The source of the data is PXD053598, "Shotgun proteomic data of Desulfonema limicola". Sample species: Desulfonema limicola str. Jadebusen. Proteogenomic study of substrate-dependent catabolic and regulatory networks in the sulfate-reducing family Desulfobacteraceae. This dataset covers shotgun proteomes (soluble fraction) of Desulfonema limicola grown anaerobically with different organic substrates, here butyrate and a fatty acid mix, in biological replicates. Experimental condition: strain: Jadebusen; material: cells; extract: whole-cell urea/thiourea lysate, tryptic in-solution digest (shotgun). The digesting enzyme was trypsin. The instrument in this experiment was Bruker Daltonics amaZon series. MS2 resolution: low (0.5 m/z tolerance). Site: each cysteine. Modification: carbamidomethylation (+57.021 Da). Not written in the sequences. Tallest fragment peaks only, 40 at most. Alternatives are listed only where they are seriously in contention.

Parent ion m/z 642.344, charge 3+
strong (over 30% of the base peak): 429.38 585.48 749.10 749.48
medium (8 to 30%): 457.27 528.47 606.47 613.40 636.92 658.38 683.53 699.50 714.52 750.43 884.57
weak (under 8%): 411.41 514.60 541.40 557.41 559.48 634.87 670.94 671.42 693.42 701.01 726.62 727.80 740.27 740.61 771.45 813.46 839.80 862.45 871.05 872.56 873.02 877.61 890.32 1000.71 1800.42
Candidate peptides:
#1 ALCDVVLIDIVEGVPQGK	0.99
Modified residues: only the fixed ones; Chemical formula: C85H145N21O27S; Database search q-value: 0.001; Protein match: Malate dehydrogenase (mdh, A0A975B9P4); Taxon: Desulfonema limicola; Residues whose order the peaks leave open: A1-L2, C3-V5, D9-I10, P15-G17
Peak labels: {"411.41": "y4-H2O", "429.38": "y4", "528.47": "y5", "541.40": "b5-H2O", "559.48": "b5", "585.48": "y6", "606.47": "b11++", "658.38": "b6", "670.94": "b12++", "699.50": "b13++", "714.52": "y7", "740.27": "b14-H2O++", "749.10": "b14++", "771.45": "b7", "813.46": "y8", "871.05": "y16++", "884.57": "b8", "890.32": "b17++"}